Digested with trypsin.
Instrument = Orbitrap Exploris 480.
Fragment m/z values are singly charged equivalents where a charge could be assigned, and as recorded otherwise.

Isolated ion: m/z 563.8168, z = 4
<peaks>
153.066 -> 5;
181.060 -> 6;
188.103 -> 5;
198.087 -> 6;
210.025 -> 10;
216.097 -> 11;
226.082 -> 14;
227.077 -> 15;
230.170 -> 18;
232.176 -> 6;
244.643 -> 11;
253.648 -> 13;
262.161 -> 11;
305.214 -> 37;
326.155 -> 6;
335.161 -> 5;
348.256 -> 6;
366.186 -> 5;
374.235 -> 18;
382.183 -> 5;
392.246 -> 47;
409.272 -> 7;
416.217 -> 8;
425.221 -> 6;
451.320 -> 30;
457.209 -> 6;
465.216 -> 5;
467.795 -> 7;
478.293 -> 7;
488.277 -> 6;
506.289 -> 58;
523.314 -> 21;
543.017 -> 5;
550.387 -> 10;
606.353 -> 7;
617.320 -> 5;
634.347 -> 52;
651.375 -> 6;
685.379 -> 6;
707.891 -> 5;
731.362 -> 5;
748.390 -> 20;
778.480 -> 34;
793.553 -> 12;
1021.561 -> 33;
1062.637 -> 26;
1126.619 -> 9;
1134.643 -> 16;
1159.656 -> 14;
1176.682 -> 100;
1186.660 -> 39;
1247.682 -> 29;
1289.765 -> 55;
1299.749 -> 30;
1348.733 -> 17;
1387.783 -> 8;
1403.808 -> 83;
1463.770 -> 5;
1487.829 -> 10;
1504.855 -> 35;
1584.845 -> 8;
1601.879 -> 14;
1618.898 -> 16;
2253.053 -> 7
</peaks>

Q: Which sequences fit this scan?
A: [+304.2071]-SNQNTNINQRPMVK[+304.2071], near certain

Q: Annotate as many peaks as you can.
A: 451.320 -> y1 | 550.387 -> y2 | 778.480 -> y4 | 467.795 -> y5++ | 1062.637 -> y6 | 1176.682 -> y7 | 1289.765 -> y8 | 1403.808 -> y9 | 1504.855 -> y10 | 1618.898 -> y11 | 392.246 -> b1 | 506.289 -> b2 | 634.347 -> b3 | 748.390 -> b4 | 523.314 -> y6-NH3++ | 1159.656 -> y7-NH3 | 1487.829 -> y10-NH3 | 1601.879 -> y11-NH3 | 488.277 -> b2-H2O | 617.320 -> b3-NH3 | 731.362 -> b4-NH3 | 478.293 -> a2 | 606.353 -> a3 | 1126.619 -> parent++ | 188.103 -> int(NT-CO) | 198.087 -> int(NT-H2O) | 216.097 -> int(NT) | 305.214 -> whole tag

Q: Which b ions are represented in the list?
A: b1, b2, b3 and b4.

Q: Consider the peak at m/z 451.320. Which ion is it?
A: m/z 451.320 is due to y1, that is, the last residue (K), charge 1+.